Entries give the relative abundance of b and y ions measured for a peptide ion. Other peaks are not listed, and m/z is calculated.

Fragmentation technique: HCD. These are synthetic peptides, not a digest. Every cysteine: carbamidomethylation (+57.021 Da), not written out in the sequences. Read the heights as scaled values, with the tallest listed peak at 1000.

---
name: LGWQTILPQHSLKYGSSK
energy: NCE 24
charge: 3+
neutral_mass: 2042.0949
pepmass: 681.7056
MZ: [672.867,779.933,616.325,729.409,843.962,357.192,485.251,965.513]
i: [1000,909,636,455,455,182,182,182]
assignment: ["y12++","y14++","y11++","y13++","y15++","b3+","b4+","y17++"]

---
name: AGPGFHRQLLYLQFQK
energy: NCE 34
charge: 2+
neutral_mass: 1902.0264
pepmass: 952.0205
MZ: [539.301,620.833,482.759,677.375,1240.659,741.404,422.240,1353.743,1077.595,147.113,1481.801,964.511,663.382,550.298,275.171,426.217,1628.870,723.369,826.446]
i: [1000,940,640,520,430,420,400,400,360,340,270,260,250,220,170,170,160,90,90]
assignment: ["b10++","b11++","b9++","b12++","b11+","b13++","y3+","b12+","b10+","y1+","b13+","b9+","y5+","y4+","y2+","b8++","b14+","b7+","y6+"]

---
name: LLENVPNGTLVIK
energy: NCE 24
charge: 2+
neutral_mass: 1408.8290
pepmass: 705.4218
MZ: [841.514,569.329,227.175,1183.668,1054.625,470.261,356.218,421.261,940.583,260.197,592.338,147.113,648.880,744.461,359.265,630.419]
i: [1000,250,130,110,100,80,50,50,50,40,40,30,20,20,10,10]
assignment: ["y8+","b5+","b2+","y11+","y10+","b4+","b3+","y8++","y9+","y2+","y11++","y1+","y12++","y7+","y3+","y6+"]

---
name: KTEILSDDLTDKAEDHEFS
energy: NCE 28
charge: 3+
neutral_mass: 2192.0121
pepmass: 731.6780
MZ: [837.907,1032.966,902.447,861.379,970.958,906.437,253.118,804.837,646.294,982.442,834.326,585.361,917.921,519.220,962.421,230.150,1178.496,589.752,1077.448,472.277,780.394,787.420,634.247,106.050,359.193,481.714,558.793,1231.605,715.872,763.289,1015.531]
i: [1000,879,818,788,727,666,606,575,545,515,424,364,364,333,333,303,303,273,273,242,242,242,212,182,182,182,182,182,151,151,151]
assignment: ["b15++","y18++","b8+","y15++","b17++","b16++","y2+","y14++","y11++","y17++","y7+","b5+","y16++","y4+","y8+","b2+","y10+","y10++","y9+","b4+","b14++","b7+","y5+","y1+","b3+","y8++","b10++","b11+","b13++","y6+","b9+"]

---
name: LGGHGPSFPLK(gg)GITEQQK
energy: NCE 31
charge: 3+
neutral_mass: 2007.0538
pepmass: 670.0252
MZ: [803.426,753.368,628.354,633.320,963.505,1045.564,523.285,746.404,425.714,147.113,422.215,532.273,603.325,365.193,606.299,631.836,275.171,822.441,1158.648,403.230,793.930,850.421,701.888,1255.700,688.378,931.481,171.113,228.134,947.992]
i: [1000,650,410,390,300,250,190,130,110,100,90,90,90,80,70,70,60,60,60,50,50,50,40,40,30,30,20,20,20]
assignment: ["y7+","b8+","y10++","y5+","b10+","y8+","y8++","y6+","b9++","y1+","b5+","y4+","b11++","b4+","b7+","b12++","y2+","y14++","y9+","y3+","y13++","b9+","y11++","y10+","b13++","b17++","b2+","b3+","y17++"]

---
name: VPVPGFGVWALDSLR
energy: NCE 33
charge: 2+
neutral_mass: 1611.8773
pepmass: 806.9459
MZ: [197.128,1317.695,659.351,860.462,375.235,1016.552,674.383,296.197,1220.642,1416.763,603.346,1163.621,490.262,175.119,959.531,708.885,393.250,288.203,757.412,1513.816,450.271,597.340,654.361]
i: [1000,990,950,420,270,240,200,190,170,130,90,90,80,70,70,60,30,20,20,20,10,10,10]
assignment: ["b2+","y12+","y12++","y7+","y3+","y9+","y6+","b3+","y11+","y13+","y5+","y10+","y4+","y1+","y8+","y13++","b4+","y2+","y14++","y14+","b5+","b6+","b7+"]

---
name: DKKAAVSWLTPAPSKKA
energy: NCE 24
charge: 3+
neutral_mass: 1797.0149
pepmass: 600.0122
MZ: [698.420,349.713,550.809,400.237,799.467,500.285,530.330,777.954,713.906,1100.610,244.129,443.743,613.367,886.478,999.562,634.854,218.150,456.779,601.367,912.551,265.668,549.819,593.335]
i: [1000,547,531,328,312,234,219,219,109,109,94,94,94,94,78,62,47,47,47,47,31,31,31]
assignment: ["y7+","y7++","b10++","y8++","y8+","b9++","y5+","y15++","y14++","b10+","b2+","b8++","b6+","b8+","b9+","b12++","y2+","y9++","y6+","y9+","y5++","y10++","y11++"]

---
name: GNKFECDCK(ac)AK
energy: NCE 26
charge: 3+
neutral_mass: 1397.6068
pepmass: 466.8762
MZ: [614.278,548.286,663.313,388.255,218.150,823.344,147.113,576.278,412.175,274.647,172.072,671.300,952.386,447.235,851.335,1099.455,426.171,550.231]
i: [1000,980,970,590,440,390,340,340,330,220,180,150,80,70,60,50,40,40]
assignment: ["y9++","y4+","y5+","y3+","y2+","y6+","y1+","b5+","y6++","y4++","b2+","y10++","y7+","b4+","b7+","y8+","b7++","y8++"]

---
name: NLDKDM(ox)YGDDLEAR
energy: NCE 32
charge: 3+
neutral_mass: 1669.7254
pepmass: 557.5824
MZ: [722.306,775.358,718.337,603.310,246.156,488.283,375.199,938.421,664.793,228.134,778.849,1200.484,175.119,713.296,733.319,1085.457,586.283,244.645,1183.457,343.161,359.672,367.163,469.714,471.256,896.382,1068.430]
i: [1000,1000,690,660,610,600,580,340,260,210,170,170,160,130,130,120,80,40,40,30,20,20,20,20,20,10]
assignment: ["y12++","y7+","y6+","y5+","y2+","y4+","y3+","y8+","y11++","b2+","y13++","y10+","y1+","b12++","b6+","y9+","b5+","y4++","b10+","b3+","y6++","b6++","y8++","b4+","b7+","b9+"]

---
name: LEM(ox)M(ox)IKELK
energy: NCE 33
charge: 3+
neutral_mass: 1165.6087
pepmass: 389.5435
MZ: [147.113,260.197,389.239,517.334,630.419,243.134,462.748,777.454,527.270,537.205,315.713,907.426]
i: [1000,830,530,390,240,170,130,130,110,40,30,20]
assignment: ["y1+","y2+","y3+","y4+","y5+","b2+","y7++","y6+","y8++","b4+","y5++","b7+"]

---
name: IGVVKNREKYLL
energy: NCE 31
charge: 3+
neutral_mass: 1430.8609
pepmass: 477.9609
MZ: [659.896,594.348,581.851,650.890,532.317,631.385,132.102,171.113,245.186,935.531,1063.626,270.181,512.817,468.269,1162.694,408.249]
i: [1000,490,280,140,130,130,90,90,70,50,50,40,30,20,20,10]
assignment: ["y11++","b10++","y9++","b11++","y8++","y10++","y1+","b2+","y2+","y7+","y8+","b3+","b9++","y7++","y9+","y3+"]

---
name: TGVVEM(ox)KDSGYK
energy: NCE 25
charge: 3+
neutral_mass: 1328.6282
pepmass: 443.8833
MZ: [614.798,536.753,586.287,159.076,487.218,422.697,258.145,454.230,569.257,973.430,147.113,844.387,697.352,1072.498,310.176,357.213,367.198,486.256]
i: [1000,900,600,240,160,130,120,120,70,70,50,50,40,20,10,10,10,10]
assignment: ["y11++","y9++","y10++","b2+","y8++","y7++","b3+","y4+","y5+","y8+","y1+","y7+","y6+","y9+","y2+","b4+","y3+","b5+"]